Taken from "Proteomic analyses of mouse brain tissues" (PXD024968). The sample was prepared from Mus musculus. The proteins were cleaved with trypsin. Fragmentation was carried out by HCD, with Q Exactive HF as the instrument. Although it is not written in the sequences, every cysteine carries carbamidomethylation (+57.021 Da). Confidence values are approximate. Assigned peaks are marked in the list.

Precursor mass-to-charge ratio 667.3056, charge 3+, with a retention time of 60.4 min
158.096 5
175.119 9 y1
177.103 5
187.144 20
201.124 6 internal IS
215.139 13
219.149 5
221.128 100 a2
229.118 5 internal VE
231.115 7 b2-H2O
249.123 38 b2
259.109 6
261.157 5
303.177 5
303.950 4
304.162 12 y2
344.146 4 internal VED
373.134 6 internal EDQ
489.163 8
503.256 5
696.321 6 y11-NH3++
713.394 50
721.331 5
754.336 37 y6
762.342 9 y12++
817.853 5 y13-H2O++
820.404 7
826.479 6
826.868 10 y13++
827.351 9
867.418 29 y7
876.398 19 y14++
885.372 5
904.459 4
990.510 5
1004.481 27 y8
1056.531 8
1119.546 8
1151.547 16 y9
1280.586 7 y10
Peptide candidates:
- TFVEDQEFHISSFEER (confidence 99%)
Modifications: none | Formula: C89H126N22O31 | Matched intensity: 65% | From protein: Titin (Ttn, A2ASS6) | Protein positions: 1240-1255 | Precursor neutral mass: 1998.895 Da